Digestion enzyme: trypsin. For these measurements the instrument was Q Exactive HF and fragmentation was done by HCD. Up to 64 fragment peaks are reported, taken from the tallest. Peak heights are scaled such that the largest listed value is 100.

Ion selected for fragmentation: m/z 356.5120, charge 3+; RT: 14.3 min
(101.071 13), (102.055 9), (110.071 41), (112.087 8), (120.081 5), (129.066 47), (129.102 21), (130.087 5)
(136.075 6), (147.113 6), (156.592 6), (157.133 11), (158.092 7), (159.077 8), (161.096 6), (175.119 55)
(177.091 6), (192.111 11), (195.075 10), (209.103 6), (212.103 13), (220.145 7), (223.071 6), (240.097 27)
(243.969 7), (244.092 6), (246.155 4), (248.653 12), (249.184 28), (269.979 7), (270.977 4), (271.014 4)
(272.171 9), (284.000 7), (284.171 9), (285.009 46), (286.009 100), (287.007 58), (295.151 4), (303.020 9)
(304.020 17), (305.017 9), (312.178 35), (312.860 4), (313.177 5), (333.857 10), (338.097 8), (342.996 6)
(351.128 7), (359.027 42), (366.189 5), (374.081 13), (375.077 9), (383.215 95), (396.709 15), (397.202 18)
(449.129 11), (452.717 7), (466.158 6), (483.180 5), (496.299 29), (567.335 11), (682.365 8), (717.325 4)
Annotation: y1 (175.119), y2 (312.178), y2^2+ (156.592), y3 (383.215), y3^2+ (192.111), y4 (496.299), y4^2+ (248.653), y5 (567.335), y5^2+ (284.171), y6 (682.365), y1-17 (158.092), y2-17 (295.151), y3-17 (366.189), y7-18^2+ (396.709), y7-17^2+ (397.202), b2-18 (240.097), b4-18 (483.180), a1 (102.055), imm Q (101.071), imm H (110.071), imm R-17 (112.087)
Proposed peptides:
1. EQQDALAHR: secure
PTMs: none
Formula: C43H70N16O16
Error: -1.3 ppm
Matched intensity: 41%
Bond coverage: 6 of 8
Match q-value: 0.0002
Precursor neutral mass: 1066.514 Da
Residues whose order the peaks leave open: E1-Q3